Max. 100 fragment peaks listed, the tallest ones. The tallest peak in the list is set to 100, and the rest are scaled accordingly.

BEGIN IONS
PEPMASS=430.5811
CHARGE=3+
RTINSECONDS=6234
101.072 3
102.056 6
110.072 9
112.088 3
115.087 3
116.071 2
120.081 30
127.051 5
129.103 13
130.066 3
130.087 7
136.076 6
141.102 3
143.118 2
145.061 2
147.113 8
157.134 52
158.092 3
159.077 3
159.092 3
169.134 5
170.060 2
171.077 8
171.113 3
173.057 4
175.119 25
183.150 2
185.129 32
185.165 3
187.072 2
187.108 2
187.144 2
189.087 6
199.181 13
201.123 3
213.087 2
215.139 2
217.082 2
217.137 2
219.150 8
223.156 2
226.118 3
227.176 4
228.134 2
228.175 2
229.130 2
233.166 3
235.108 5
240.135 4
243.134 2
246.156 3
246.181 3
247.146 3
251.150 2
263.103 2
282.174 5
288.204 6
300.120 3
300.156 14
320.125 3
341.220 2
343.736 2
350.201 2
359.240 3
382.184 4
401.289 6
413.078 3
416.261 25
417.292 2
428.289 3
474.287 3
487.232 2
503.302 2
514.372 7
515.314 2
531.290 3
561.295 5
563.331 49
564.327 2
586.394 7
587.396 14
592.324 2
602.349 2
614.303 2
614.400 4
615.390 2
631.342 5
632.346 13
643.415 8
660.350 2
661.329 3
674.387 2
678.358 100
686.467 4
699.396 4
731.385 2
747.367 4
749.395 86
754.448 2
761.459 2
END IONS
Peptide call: GELKLADFGLAR [fair]; alternatively GQ[+0.9840]IKLADFGLAR [speculative]
Neutral mass: 1288.721 Da
Peak identities for the leading candidate: 175.12 is y1, 246.16 is y2, 359.24 is y3, 416.26 is y4, 563.33 is y5, 678.36 is y6, 749.40 is y7, 187.07 is b2, 300.16 is b3, 158.09 is y1-NH3, 229.13 is y2-NH3, 660.35 is y6-H2O, 661.33 is y6-NH3, 731.39 is y7-H2O, 159.08 is a2, 143.12 is GL-CO internal, 157.13 is LA-CO internal, 171.11 is GL internal, 185.13 is LA internal, 215.14 is EL-CO internal, 235.11 is DF-CO internal, 243.13 is EL internal, 263.10 is DF internal, 320.13 is DFG internal, 102.06 is immonium E, 112.09 is immonium R-NH3, 120.08 is immonium F

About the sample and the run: Taxon: Homo sapiens. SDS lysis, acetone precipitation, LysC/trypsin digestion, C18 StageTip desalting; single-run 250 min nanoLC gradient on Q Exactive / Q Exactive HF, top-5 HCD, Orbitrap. Conditions of this sample: material: cell line; strain: TOV112D. Frag. method: HCD.